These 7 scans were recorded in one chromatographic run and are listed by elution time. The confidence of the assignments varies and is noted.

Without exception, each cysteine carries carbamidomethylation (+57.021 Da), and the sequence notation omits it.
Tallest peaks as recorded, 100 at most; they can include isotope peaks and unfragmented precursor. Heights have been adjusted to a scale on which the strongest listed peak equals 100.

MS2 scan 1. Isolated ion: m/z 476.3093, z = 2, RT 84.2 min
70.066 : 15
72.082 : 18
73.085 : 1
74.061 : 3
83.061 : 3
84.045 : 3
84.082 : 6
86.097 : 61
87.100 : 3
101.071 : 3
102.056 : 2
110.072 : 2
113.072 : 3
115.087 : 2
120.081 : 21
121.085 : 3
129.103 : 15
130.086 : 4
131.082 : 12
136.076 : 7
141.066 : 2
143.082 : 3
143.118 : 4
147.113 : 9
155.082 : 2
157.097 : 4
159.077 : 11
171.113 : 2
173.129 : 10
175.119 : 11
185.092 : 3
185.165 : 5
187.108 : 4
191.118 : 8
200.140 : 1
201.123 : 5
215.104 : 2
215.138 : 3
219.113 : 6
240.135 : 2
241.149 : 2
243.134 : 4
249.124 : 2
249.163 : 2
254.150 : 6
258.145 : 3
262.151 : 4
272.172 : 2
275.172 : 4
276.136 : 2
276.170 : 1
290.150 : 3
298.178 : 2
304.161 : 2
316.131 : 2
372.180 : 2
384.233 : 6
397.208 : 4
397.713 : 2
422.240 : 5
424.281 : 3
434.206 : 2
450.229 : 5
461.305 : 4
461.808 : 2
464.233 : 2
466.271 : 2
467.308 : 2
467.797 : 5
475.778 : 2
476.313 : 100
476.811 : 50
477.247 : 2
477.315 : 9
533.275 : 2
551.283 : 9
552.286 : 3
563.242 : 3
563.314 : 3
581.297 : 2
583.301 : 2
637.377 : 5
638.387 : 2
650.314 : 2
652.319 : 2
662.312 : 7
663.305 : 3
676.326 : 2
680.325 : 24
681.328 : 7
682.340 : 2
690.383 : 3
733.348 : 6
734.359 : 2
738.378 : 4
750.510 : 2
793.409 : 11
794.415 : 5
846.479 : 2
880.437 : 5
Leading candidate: SPLIRPLR, probability 0.60
Ions assigned: 86.097 immonium L/I | 70.066 immonium P | 175.119 y(1) | 467.797 precursor-NH3^2 | 157.097 a(2) | 424.281 y(7)-NH3^2 | 87.100 immonium L/I+i | 185.092 b(2) | 750.510 y(6)-NH3 | 467.308 precursor-H2O^2 | 298.178 b(3)

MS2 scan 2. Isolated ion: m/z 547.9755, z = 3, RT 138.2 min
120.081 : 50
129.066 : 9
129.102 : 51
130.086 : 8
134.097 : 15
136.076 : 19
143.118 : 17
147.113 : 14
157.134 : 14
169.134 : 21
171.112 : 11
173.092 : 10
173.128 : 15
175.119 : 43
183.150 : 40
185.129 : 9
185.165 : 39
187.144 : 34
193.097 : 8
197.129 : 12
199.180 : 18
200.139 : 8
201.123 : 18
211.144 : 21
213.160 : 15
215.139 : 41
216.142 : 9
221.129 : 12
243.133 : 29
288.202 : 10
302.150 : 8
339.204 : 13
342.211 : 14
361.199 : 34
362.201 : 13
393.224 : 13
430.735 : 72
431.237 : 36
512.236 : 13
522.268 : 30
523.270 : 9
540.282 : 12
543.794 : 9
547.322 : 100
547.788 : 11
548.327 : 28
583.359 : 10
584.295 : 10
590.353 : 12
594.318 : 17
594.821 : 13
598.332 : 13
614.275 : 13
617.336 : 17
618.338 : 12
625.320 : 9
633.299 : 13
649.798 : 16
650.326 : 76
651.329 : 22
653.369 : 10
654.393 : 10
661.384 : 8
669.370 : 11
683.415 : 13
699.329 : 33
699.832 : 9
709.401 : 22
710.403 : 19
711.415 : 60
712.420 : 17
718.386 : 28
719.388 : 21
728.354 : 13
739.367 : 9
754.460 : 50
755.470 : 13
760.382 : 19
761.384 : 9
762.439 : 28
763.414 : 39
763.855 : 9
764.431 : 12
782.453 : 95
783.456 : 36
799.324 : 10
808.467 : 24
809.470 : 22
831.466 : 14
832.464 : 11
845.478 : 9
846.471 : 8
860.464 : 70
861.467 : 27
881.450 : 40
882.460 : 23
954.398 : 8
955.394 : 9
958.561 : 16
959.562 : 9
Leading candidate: LREAIAGAPLQEAFR, probability 0.99
Calculated monoisotopic mass: 1640.8998 Da
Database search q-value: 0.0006
Ions assigned: 782.453 b(8) | 650.326 y(5) | 430.735 y(7)^2 | 860.464 y(7) | 711.415 b(7) | 754.460 a(8) | 120.081 immonium F | 175.119 y(1) | 763.414 y(6) | 783.456 b(8)+i | 431.237 y(7)^2+i | 522.268 y(4) | 861.467 y(7)+i | 651.329 y(5)+i | 712.420 b(7)+i | 393.224 y(3) | 339.204 internal PLQ | 633.299 y(5)-NH3 | 755.470 a(8)+i | 583.359 b(5) | 654.393 b(6) | 523.270 y(4)+i

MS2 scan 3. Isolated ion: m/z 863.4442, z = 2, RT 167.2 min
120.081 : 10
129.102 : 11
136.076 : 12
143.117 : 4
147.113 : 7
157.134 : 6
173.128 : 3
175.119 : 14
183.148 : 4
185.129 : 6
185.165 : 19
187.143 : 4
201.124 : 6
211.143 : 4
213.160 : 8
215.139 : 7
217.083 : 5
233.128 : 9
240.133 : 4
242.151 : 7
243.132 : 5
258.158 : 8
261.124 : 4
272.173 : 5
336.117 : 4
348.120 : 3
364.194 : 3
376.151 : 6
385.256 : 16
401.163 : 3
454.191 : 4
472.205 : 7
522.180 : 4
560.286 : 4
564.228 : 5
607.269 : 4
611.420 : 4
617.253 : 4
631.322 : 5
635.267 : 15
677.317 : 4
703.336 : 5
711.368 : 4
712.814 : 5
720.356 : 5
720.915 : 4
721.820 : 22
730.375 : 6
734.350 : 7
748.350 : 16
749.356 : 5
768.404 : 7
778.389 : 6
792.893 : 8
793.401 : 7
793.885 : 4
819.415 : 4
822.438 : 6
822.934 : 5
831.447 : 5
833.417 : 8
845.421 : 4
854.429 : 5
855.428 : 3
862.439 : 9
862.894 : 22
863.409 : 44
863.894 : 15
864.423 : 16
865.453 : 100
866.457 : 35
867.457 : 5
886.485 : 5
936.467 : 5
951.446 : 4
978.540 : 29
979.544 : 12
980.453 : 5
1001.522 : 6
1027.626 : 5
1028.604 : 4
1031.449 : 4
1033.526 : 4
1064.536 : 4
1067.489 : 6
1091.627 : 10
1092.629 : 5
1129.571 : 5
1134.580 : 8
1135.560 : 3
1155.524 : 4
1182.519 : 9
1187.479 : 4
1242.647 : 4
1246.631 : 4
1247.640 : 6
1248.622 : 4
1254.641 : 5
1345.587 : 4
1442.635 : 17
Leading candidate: ALDGDYILPGPGGDPIR, probability 0.99
Calculated monoisotopic mass: 1724.8733 Da
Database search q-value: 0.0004
Ions assigned: 865.453 y(9) | 866.457 y(9)+i | 978.540 y(10) | 748.350 b(7) | 385.256 y(3) | 635.267 b(6) | 175.119 y(1) | 979.544 y(10)+i | 136.076 immonium Y | 1091.627 y(11) | 768.404 y(8) | 472.205 b(5) | 157.134 a(2) | 185.129 b(2) | 749.356 b(7)+i | 854.429 precursor-H2O^2 | 867.457 y(9)+2i | 1092.629 y(11)+i | 720.356 a(7) | 454.191 b(5)-H2O | 819.415 y(16)-NH3^2 | 336.117 internal GDY | 607.269 a(6) | 617.253 b(6)-H2O

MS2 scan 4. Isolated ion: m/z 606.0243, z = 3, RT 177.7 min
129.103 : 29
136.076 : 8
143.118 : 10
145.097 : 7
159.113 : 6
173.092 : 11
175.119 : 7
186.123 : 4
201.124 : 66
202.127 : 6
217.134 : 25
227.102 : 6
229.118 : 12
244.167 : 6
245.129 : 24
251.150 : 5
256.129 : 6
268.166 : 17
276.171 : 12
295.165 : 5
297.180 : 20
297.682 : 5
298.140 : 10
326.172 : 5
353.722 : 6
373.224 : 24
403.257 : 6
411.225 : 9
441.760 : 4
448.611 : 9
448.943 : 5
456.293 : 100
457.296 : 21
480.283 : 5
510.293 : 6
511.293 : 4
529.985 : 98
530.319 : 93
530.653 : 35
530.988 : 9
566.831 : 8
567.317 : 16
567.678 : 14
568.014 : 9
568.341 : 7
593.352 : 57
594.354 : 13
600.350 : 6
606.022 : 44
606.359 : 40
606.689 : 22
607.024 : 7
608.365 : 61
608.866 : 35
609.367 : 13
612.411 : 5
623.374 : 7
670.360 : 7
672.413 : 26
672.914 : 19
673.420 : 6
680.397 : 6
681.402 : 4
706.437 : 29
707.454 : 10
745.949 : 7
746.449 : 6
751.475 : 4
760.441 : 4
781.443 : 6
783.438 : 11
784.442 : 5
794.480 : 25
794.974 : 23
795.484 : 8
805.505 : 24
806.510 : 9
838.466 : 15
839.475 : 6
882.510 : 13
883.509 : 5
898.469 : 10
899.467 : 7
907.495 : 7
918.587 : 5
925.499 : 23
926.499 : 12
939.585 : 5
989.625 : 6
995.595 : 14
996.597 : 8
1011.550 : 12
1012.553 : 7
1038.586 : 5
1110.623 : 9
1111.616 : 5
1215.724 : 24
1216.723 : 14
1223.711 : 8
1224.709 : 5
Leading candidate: DLPFKPEAIVLHPLAR, probability 0.99
Calculated monoisotopic mass: 1815.0407 Da
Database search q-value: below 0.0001
Ions assigned: 456.293 y(4) | 529.985 y(14)^3 | 530.319 y(14)^3+i | 201.124 a(2) | 608.365 y(11)^2 | 593.352 y(5) | 606.022 precursor^3 | 606.359 precursor^3+i | 530.653 y(14)^3+2i | 608.866 y(11)^2+i | 706.437 y(6) | 672.413 y(12)^2 | 217.134 internal PF-CO | 794.480 y(14)^2 | 245.129 internal PF | 373.224 internal PFK | 1215.724 y(11) | 805.505 y(7) | 606.689 precursor^3+2i | 457.296 y(4)+i | 297.180 y(5)^2 | 672.914 y(12)^2+i | 1216.723 y(11)+i | 567.678 y(15)^3 | 594.354 y(5)+i | 609.367 y(11)^2+2i | 276.171 internal FK | 1011.550 b(9) | 229.118 b(2) | 298.140 internal PEA | 898.469 b(8) | 530.988 y(14)^3+3i | 806.510 y(7)+i | 411.225 internal PEAI | 1110.623 b(10) | 568.014 y(15)^3+i | 1223.711 b(11) | 1012.553 b(9)+i | 607.024 precursor^3+3i | 745.949 y(13)^2 | 623.374 internal PEAIVL | 175.119 y(1) | 670.360 internal PFKPEA | 899.467 b(8)+i | 746.449 y(13)^2+i | 510.293 internal PEAIV | 673.420 y(12)^2+2i | 227.102 internal PE | 353.722 y(6)^2 | 989.625 y(9) | 600.350 precursor-NH3^3 | 403.257 y(7)^2 | 202.127 a(2)+i | 918.587 y(8) | 1224.709 b(11)+i | 1111.616 b(10)+i | 251.150 internal LH | 326.172 b(3) | 297.682 y(5)^2+i | 511.293 internal PEAIV+i

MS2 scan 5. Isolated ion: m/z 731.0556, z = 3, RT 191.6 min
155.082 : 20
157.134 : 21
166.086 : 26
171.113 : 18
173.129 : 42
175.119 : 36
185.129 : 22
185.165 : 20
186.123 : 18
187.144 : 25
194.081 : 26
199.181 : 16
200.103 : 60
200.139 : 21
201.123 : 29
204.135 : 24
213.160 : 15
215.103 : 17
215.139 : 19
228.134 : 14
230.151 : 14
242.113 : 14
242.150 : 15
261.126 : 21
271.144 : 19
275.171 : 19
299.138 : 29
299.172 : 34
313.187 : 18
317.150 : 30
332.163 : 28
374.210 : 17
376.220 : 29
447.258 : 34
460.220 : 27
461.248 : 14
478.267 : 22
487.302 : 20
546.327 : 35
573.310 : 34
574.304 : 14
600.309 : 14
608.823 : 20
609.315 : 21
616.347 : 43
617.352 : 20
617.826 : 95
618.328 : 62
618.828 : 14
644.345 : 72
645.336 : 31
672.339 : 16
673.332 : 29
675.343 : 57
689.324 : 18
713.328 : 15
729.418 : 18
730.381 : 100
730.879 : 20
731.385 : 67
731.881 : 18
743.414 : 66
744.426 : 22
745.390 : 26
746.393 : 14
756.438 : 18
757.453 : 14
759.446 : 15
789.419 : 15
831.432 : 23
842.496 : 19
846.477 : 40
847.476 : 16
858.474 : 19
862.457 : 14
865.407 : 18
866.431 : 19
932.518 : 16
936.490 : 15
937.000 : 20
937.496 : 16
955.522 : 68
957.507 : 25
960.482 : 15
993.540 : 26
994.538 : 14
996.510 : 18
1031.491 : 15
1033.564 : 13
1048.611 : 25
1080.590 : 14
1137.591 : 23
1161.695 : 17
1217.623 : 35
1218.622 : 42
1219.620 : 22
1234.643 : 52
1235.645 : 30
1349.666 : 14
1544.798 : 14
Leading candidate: M[Oxidation]LAQLAVVDPGSFSNVVATAKG, probability 0.99
Calculated monoisotopic mass: 2190.1355 Da
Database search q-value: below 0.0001
Ions assigned: 617.826 y(13)^2 | 644.345 b(6) | 743.414 b(7) | 618.328 y(13)^2+i | 675.343 y(14)^2 | 1234.643 y(13) | 616.347 a(6) | 1218.622 y(13)-NH3+i | 846.477 y(9) | 546.327 y(6) | 1217.623 y(13)-NH3 | 447.258 y(5) | 573.310 b(5) | 1235.645 y(13)+i | 376.220 y(4) | 332.163 b(3) | 460.220 b(4) | 993.540 y(10) | 957.507 b(9) | 204.135 y(2) | 1137.591 y(12) | 1219.620 y(13)-NH3+2i | 609.315 y(13)-NH3^2 | 261.126 b(2) | 608.823 y(13)-H2O^2 | 617.352 a(6)+i | 842.496 b(8) | 275.171 y(3) | 313.187 internal LAQ | 186.123 y(2)-H2O | 847.476 y(9)+i | 759.446 y(8) | 994.538 y(10)+i | 1349.666 y(14) | 618.828 y(13)^2+2i | 242.113 internal PGS

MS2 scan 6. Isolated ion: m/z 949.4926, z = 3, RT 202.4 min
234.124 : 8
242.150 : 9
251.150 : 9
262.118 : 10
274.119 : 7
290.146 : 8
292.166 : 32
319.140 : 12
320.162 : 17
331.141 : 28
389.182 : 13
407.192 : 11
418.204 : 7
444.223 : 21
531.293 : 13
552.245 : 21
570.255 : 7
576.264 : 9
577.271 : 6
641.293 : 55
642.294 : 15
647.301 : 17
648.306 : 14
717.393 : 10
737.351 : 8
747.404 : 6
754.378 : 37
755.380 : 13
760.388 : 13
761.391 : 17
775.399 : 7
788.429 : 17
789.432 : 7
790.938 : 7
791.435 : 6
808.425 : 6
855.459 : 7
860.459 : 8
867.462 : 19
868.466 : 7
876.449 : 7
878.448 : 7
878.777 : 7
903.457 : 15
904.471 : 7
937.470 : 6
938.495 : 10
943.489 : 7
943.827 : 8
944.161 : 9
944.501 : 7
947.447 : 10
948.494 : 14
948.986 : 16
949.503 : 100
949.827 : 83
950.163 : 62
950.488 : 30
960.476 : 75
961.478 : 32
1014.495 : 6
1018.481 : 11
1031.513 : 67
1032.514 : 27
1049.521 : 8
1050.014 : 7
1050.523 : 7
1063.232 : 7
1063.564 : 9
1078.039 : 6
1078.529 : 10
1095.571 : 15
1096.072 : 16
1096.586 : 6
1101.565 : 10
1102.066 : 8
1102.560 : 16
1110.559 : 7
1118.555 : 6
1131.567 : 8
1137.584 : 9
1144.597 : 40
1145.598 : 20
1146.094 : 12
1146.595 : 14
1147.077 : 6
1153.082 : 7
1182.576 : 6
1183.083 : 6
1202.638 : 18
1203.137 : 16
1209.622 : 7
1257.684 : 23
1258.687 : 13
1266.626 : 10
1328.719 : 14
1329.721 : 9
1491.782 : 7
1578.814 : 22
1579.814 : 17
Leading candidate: IGALKEDQAGLEQKVESLEGSLQEFK, probability 0.90
Calculated monoisotopic mass: 2845.4709 Da
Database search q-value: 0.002
Ions assigned: 949.503 precursor^3 | 1266.626 y(11) | 1137.584 y(10) | 944.161 precursor-H2O^3+2i | 242.150 b(3) | 943.827 precursor-H2O^3+i | 944.501 precursor-H2O^3+3i | 855.459 b(8) | 790.938 b(15)^2 | 943.489 precursor-H2O^3 | 747.404 y(13)^2 | 937.470 y(8) | 1183.083 y(21)^2+i | 808.425 y(7) | 1182.576 y(21)^2 | 791.435 b(15)^2+i

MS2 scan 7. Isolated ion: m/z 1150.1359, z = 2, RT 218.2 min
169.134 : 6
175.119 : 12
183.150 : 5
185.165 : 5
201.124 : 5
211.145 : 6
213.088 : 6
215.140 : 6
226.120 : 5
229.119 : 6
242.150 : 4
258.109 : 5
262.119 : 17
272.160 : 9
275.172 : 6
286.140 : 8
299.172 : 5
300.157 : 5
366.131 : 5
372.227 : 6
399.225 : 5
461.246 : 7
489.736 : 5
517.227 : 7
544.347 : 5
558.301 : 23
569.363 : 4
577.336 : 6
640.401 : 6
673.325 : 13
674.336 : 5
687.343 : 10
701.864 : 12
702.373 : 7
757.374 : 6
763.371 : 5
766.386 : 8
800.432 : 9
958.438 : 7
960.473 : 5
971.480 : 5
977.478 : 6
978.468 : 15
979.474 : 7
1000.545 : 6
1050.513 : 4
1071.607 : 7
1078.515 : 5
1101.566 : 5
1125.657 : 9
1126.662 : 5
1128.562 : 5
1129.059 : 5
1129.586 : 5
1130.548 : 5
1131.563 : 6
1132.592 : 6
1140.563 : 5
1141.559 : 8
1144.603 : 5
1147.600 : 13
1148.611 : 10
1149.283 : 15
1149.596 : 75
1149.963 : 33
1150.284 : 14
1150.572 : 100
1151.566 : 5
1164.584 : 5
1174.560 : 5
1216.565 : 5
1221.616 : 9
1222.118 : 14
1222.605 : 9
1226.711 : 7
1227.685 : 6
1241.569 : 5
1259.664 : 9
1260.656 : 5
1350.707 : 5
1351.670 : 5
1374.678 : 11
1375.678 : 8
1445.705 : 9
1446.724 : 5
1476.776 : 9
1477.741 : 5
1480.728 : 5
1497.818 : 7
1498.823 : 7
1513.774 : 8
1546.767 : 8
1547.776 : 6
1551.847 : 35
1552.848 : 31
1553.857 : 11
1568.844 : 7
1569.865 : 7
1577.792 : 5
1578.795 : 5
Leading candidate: SALLLAALTADGTTTVIEPAQSR, probability 0.99
Calculated monoisotopic mass: 2298.2431 Da
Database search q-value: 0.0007
Ions assigned: 558.301 y(5) | 175.119 y(1) | 1374.678 y(13) | 687.343 y(6) | 272.160 b(3) | 1445.705 y(14) | 800.432 y(7) | 1259.664 y(12) | 1546.767 y(15) | 1375.678 y(13)+i | 461.246 y(4) | 640.401 b(7) | 1547.776 y(15)+i | 1000.545 y(9) | 569.363 b(6)

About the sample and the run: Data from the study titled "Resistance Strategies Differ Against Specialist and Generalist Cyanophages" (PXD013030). Proteolytic enzyme: trypsin. Instrument used: Q Exactive. Fragmentation used: HCD.